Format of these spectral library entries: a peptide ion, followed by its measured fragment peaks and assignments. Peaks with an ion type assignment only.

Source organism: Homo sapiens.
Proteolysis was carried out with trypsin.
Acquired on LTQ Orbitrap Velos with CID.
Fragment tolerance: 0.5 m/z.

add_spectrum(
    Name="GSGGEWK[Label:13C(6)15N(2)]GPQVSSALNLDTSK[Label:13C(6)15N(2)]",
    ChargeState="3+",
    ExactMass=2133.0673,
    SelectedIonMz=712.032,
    mz=np.array([571.30,685.39,686.25,798.41,839.07,869.29,870.43,873.79,896.57,956.40,957.41,967.07,990.41,992.48,995.53,1043.30]),
    abundance=np.array([25,100,26,74,26,52,24,38,30,38,22,21,18,16,30,38]),
    ion=["y(5)","y(6)","y(6) 13C","y(7)","b(17)++","y(8)","y(8) 13C","y(16)++","b(18)++","y(9)","y(9) 13C","y(18)++","b(20)++","b(10)","y(19)++","y(10)"]
)
Assignment confidence: 99%

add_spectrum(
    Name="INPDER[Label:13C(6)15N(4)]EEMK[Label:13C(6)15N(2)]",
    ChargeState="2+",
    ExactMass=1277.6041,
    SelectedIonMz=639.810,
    mz=np.array([286.19,526.27,583.21,710.38,839.37,993.28,994.27,1051.37,1052.32,1124.38]),
    abundance=np.array([13,100,45,8,21,29,11,49,22,8]),
    ion=["y(2)","y(8)++","y(9)++","y(5)","y(6)","b(8)","b(8) 13C","y(8)","y(8) 13C","b(9)"]
)
Assignment confidence: 99%

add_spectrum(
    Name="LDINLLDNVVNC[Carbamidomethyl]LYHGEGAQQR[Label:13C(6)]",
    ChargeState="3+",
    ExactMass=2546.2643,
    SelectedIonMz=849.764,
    mz=np.array([439.17,456.21,552.24,565.24,566.20,569.20,682.35,694.46,719.97,751.34,752.34,769.49,819.03,876.09,888.41,933.50,990.08,1046.32,1051.53,1103.77,1160.18,1217.58]),
    abundance=np.array([3,5,4,5,2,4,3,2,16,11,4,32,13,22,6,73,100,17,3,25,7,3]),
    ion=["b(4)-NH3","b(4)","b(5)-NH3","y(5)","y(5) 13C","b(5)","b(6)","y(6)","y(12)++","y(7)","y(7) 13C","y(13)++","y(14)++","y(15)++","y(8)","y(16)++","y(17)++","y(18)++","y(9)","y(19)++","y(20)++","y(21)++"]
)
Assignment confidence: 99%

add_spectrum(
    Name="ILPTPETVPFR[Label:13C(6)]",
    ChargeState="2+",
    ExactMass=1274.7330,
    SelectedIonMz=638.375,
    mz=np.array([199.18,425.45,426.43,516.16,525.35,581.93,607.47,754.47,851.50,852.49,1049.57,1050.57]),
    abundance=np.array([4,8,42,12,100,5,2,2,39,11,15,7]),
    ion=["a(2)","y(3) or b(4)","y(7)++","y(9)-H2O++","y(9)++","y(10)++","y(5)-H2O","y(6)","y(7)","y(7) 13C","y(9)","y(9) 13C"]
)
Assignment confidence: 99%